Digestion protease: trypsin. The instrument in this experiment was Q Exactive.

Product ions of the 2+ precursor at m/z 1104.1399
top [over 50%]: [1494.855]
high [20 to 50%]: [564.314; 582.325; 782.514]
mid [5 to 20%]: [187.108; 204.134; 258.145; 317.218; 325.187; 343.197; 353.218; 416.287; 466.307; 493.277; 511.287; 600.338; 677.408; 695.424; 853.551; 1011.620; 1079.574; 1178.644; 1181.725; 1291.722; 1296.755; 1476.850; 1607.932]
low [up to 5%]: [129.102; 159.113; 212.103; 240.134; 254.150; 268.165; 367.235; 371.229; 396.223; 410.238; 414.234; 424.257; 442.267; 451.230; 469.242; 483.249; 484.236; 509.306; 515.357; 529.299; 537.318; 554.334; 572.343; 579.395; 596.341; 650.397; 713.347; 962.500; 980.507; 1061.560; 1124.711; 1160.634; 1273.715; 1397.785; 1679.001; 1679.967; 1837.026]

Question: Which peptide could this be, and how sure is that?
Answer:
- SVALGTALPTDGIGTAPGLVVIGK - 99%

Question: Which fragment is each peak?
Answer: y1-H2O (129.102) | a2 (159.113) | b2 (187.108) | y2 (204.134) | b3-H2O (240.134) | b3 (258.145) | internal PGL (268.165) | y3 (317.218) | internal ALGT (343.197) | b4-H2O (353.218) | internal PGLV (367.235) | b4 (371.229) | b5-H2O (410.238) | y4 (416.287) | b6-H2O (511.287) | y5 (515.357) | b6 (529.299) | a7 (572.343) | b7-H2O (582.325) | b7 (600.338) | y8 (782.514) | y9 (853.551) | y11 (1011.620) | y12 (1124.711) | b13-H2O (1178.644) | y13 (1181.725) | y14 (1296.755) | y16-H2O (1476.850) | y16 (1494.855) | y17 (1607.932) | y20 (1837.026)

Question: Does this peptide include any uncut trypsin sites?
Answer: The peptide contains none.